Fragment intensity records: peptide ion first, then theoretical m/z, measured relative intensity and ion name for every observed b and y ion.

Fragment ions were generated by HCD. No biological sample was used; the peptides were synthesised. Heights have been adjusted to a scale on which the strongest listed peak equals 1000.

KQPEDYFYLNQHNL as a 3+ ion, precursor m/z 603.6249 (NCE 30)
BEGIN PEAKS
132.102 = 214 y1
246.145 = 53 y2
257.161 = 76 b2
313.156 = 47 y5(2+)
369.698 = 91 y6(2+)
381.177 = 34 b6(2+)
383.204 = 528 y3
451.230 = 104 y7(2+)
454.711 = 73 b7(2+)
483.256 = 53 b4
511.262 = 112 y4
524.764 = 57 y8(2+)
536.243 = 56 b8(2+)
598.283 = 389 b5
625.305 = 868 y5
738.389 = 722 y6
761.346 = 894 b6
839.386 = 55 b13(2+)
901.453 = 575 y7
908.415 = 1000 b7
1048.521 = 47 y8
1071.478 = 405 b8
1184.562 = 32 b9
END PEAKS

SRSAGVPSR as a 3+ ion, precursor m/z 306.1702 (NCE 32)
BEGIN PEAKS
175.119 = 504 y1
180.106 = 283 y3(2+)
244.140 = 65 b2
262.151 = 397 y2
331.172 = 80 b3
359.204 = 863 y3
402.210 = 69 b4
459.231 = 1000 b5
558.299 = 50 b6
END PEAKS

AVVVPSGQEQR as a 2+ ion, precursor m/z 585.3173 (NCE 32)
BEGIN PEAKS
171.113 = 268 b2
175.119 = 15 y1
270.181 = 521 b3
303.178 = 35 y2
352.670 = 3 y6(2+)
369.250 = 41 b4
401.196 = 281 y7(2+)
432.220 = 6 y3
450.730 = 35 y8(2+)
560.279 = 5 y4
617.300 = 33 y5
704.332 = 68 y6
801.385 = 1000 y7
900.453 = 110 y8
999.522 = 65 y9
END PEAKS

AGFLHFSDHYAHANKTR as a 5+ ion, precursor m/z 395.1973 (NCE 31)
BEGIN PEAKS
129.066 = 200 b2
175.119 = 709 y1
259.656 = 78 y4(2+)
276.134 = 59 b3
276.167 = 433 y2
295.174 = 186 y5(2+)
363.704 = 1000 y6(2+)
366.525 = 193 y9(3+)
399.222 = 414 y7(2+)
404.262 = 381 y3
433.878 = 110 y11(3+)
480.754 = 394 y8(2+)
482.901 = 264 y12(3+)
518.305 = 899 y4
528.587 = 919 y13(3+)
549.284 = 552 y9(2+)
566.271 = 63 b15(3+)
566.282 = 63 y14(3+)
589.342 = 991 y5
606.797 = 186 y10(2+)
650.313 = 506 y11(2+)
723.847 = 721 y12(2+)
726.401 = 661 y6
792.377 = 70 y13(2+)
797.438 = 593 y7
960.501 = 254 y8
1175.527 = 56 b10
END PEAKS

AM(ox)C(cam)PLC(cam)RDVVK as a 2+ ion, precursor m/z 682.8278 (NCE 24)
BEGIN PEAKS
147.113 = 955 y1
219.080 = 317 b2
246.181 = 645 y2
345.250 = 414 y3
379.110 = 310 b3
493.776 = 162 y8(2+)
510.707 = 265 b8(2+)
560.241 = 916 b9(2+)
573.792 = 845 y9(2+)
589.247 = 70 b5
609.775 = 437 b10(2+)
616.378 = 97 y5
647.309 = 149 y10(2+)
776.408 = 140 y6
986.545 = 759 y8
1020.406 = 439 b8
1119.474 = 855 b9
1146.576 = 472 y9
1218.543 = 1000 b10
END PEAKS

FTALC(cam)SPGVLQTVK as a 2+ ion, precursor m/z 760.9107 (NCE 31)
BEGIN PEAKS
147.113 = 76 y1
246.181 = 45 y2
249.123 = 186 b2
320.160 = 341 b3
347.229 = 104 y3
421.261 = 64 y8(2+)
433.245 = 158 b4
464.777 = 17 y9(2+)
475.287 = 114 y4
544.792 = 56 y10(2+)
588.372 = 208 y5
593.275 = 42 b5
601.334 = 24 y11(2+)
636.853 = 8 y12(2+)
680.307 = 29 b6
687.440 = 21 y6
744.461 = 96 y7
841.514 = 1000 y8
928.546 = 728 y9
933.450 = 16 b9
1088.577 = 822 y10
1201.661 = 215 y11
1272.698 = 148 y12
1374.709 = 5 b13
END PEAKS

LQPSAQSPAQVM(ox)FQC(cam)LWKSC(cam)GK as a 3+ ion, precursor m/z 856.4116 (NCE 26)
BEGIN PEAKS
242.150 = 327 b2
364.165 = 19 y3
451.197 = 79 y4
579.292 = 53 y5
765.371 = 47 y6
928.436 = 231 y15(2+)
971.952 = 197 y16(2+)
1035.982 = 58 y17(2+)
1038.486 = 33 y8
1071.500 = 100 y18(2+)
1115.016 = 80 y19(2+)
1163.542 = 1000 y20(2+)
1313.613 = 31 y10
1460.648 = 40 y11
END PEAKS

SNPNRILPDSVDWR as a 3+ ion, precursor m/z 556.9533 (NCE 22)
BEGIN PEAKS
202.082 = 233 b2
341.685 = 77 b6(2+)
361.198 = 104 y2
398.227 = 218 b7(2+)
437.706 = 325 y7(2+)
476.225 = 42 y3
494.248 = 18 y8(2+)
569.279 = 16 b5
575.294 = 12 y4
662.326 = 60 y5
682.363 = 105 b6
734.389 = 1000 y12(2+)
777.353 = 51 y6
795.447 = 182 b7
874.405 = 440 y7
END PEAKS

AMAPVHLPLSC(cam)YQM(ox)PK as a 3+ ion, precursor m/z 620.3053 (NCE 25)
BEGIN PEAKS
147.113 = 12 y1
203.085 = 460 b2
244.166 = 55 y2
274.122 = 144 b3
341.665 = 27 y5(2+)
360.697 = 8 b7(2+)
391.201 = 28 y3
409.223 = 10 b8(2+)
421.680 = 49 y6(2+)
465.196 = 50 y7(2+)
570.265 = 75 y9(2+)
607.302 = 9 b6
682.323 = 132 y5
695.336 = 127 y11(2+)
720.386 = 56 b7
744.871 = 36 y12(2+)
793.397 = 615 y13(2+)
808.375 = 12 b14(2+)
828.915 = 1000 y14(2+)
842.354 = 84 y6
894.436 = 60 y15(2+)
929.386 = 135 y7
1042.470 = 9 y8
1139.522 = 274 y9
1252.606 = 55 y10
END PEAKS